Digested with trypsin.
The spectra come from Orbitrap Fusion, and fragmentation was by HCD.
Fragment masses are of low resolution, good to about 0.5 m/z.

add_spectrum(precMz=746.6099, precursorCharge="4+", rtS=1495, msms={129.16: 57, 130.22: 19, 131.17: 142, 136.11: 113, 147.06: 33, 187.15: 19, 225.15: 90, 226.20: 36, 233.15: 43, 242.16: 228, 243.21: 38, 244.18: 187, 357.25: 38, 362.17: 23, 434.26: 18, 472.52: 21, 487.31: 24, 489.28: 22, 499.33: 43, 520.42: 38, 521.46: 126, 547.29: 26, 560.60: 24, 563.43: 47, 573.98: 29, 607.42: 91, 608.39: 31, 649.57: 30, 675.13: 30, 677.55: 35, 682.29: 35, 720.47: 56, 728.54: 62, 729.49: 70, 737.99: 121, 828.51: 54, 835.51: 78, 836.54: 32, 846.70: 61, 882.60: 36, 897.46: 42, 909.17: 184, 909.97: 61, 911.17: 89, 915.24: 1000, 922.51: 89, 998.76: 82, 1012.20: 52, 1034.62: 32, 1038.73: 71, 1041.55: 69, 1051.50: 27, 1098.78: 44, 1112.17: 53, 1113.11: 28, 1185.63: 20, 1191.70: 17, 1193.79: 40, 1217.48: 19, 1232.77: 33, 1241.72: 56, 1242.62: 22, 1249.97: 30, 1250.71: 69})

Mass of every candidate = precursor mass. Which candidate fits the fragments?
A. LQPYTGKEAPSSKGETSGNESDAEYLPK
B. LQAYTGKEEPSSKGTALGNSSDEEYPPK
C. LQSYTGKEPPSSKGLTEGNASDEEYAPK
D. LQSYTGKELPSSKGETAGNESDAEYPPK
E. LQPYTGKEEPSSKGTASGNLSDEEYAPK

Option A.

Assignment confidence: 99%
Fragment ions: 129.16 -> y1-H2O, 136.11 -> Y immonium, 147.06 -> y1, 225.15 -> b2-NH3, 242.16 -> b2, 244.18 -> y2, 357.25 -> y3, 520.42 -> y4, 607.42 -> b18³⁺, 720.47 -> y6, 835.51 -> y7, 836.54 -> y7 13C, 909.17 -> y26-H2O³⁺ or y26-NH3³⁺, 915.24 -> y26³⁺, 922.51 -> y8, 998.76 -> y19²⁺, 1051.50 -> y9, 1098.78 -> y21²⁺